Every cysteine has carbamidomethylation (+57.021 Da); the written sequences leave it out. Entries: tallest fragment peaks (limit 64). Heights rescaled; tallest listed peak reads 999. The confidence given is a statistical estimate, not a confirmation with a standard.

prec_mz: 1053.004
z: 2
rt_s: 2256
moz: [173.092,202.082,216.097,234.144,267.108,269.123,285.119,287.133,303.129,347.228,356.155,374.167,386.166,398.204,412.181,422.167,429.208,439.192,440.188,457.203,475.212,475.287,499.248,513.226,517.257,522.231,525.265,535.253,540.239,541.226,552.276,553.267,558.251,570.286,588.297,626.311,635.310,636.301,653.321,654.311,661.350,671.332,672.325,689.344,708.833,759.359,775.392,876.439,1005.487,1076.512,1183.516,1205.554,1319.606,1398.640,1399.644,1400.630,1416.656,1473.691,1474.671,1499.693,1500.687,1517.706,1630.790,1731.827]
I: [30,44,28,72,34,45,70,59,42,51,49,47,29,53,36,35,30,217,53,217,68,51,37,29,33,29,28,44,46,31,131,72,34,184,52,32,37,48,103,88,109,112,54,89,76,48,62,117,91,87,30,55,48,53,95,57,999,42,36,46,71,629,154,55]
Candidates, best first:
1) ATNSTITPNEAETNGEQLSK (99%)
Mods: none
Theoretical neutral mass: 2103.9920 Da
Backbone bonds with an ion: 16 of 19
Order not shown by the fragments: A1-T2, G15-E16, S19-K20
Fragment ions:
1416.66 → y13
1517.71 → y14
457.20 → b5-H2O
570.29 → b6-H2O
1630.79 → y15
876.44 → y8
671.33 → b7-H2O
661.35 → y6
1005.49 → y9
689.34 → b7
1076.51 → y10
708.83 → y13^2
234.14 → y2
1500.69 → y14-NH3
285.12 → internal TNS-H2O
475.21 → b5
775.39 → y7
287.13 → b3
1731.83 → y16
1205.55 → y11
1398.64 → y13-H2O
588.30 → b6
475.29 → y4
347.23 → y3
356.16 → b4-H2O
759.36 → y14^2
1319.61 → y12
374.17 → b4
1499.69 → y14-H2O
269.12 → b3-H2O
202.08 → internal NS
303.13 → internal TNS
412.18 → internal PNEA
541.23 → internal PNEAE
173.09 → b2
216.10 → internal TN

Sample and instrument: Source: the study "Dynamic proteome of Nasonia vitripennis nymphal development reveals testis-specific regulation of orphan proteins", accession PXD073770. The sample material stems from Nasonia vitripennis. Peptides were produced with trypsin as the protease. Data acquired on Q Exactive HF.